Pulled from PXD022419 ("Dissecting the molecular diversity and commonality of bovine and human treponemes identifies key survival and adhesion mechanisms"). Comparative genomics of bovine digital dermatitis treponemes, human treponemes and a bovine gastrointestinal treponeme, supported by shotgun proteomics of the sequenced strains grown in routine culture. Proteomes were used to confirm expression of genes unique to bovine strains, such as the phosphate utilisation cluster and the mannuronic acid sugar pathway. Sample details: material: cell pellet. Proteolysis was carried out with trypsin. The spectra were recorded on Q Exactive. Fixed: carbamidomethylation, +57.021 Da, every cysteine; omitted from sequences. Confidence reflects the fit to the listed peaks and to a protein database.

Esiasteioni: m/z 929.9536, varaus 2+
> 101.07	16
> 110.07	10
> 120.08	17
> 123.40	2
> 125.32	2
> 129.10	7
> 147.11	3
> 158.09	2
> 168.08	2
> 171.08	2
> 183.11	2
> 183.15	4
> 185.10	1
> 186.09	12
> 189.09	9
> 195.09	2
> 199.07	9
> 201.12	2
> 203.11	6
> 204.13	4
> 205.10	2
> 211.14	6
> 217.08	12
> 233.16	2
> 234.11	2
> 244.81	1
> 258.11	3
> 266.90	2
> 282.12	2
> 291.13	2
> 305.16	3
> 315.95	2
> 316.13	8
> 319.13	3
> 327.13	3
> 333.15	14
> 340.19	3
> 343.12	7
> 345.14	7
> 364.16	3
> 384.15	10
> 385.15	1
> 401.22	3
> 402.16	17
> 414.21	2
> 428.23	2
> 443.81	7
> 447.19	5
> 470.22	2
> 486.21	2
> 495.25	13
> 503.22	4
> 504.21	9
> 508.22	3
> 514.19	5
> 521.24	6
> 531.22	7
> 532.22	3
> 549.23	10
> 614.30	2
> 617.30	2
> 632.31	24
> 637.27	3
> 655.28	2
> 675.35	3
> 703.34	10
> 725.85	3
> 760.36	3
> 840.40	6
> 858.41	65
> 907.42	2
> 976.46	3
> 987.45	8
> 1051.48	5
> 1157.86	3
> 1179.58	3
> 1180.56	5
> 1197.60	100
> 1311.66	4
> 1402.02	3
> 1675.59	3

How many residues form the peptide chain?
17 amino acid residues.

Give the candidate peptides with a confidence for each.
SEQGFIPLEPEHGSFGK (prob. 0.99)

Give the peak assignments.
1197.60 → y(11)
858.41 → y(8)
632.31 → y(6)
402.16 → b(4)
120.08 → imm F
101.07 → imm Q
333.15 → internal QGF
495.25 → y(5)
217.08 → b(2)
186.09 → internal QG
384.15 → b(4)-H2O
549.23 → b(5)
703.34 → internal PLEPEH
110.07 → imm H
189.09 → a(2)
199.07 → b(2)-H2O
987.45 → y(9)
531.22 → b(5)-H2O
345.14 → b(3)
129.10 → y(1)-H2O
521.24 → a(5)
211.14 → internal IP
840.40 → y(8)-H2O
1180.56 → y(11)-NH3
183.15 → internal IP-CO
204.13 → y(2)
258.11 → internal EQ
340.19 → internal PLE
1179.58 → y(11)-H2O
508.22 → internal PEHGS
327.13 → b(3)-H2O
364.16 → internal PEH
147.11 → y(1)
655.28 → internal PEHGSF
158.09 → internal QG-CO
282.12 → internal HGS
614.30 → y(6)-H2O
195.09 → internal HG
205.10 → internal GF

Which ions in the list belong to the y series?
y1, y2, y5, y6, y8, y9 and y11.

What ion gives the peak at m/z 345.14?
It is b(3) at m/z 345.14: the first 3 residues (SEQ), charge 1+.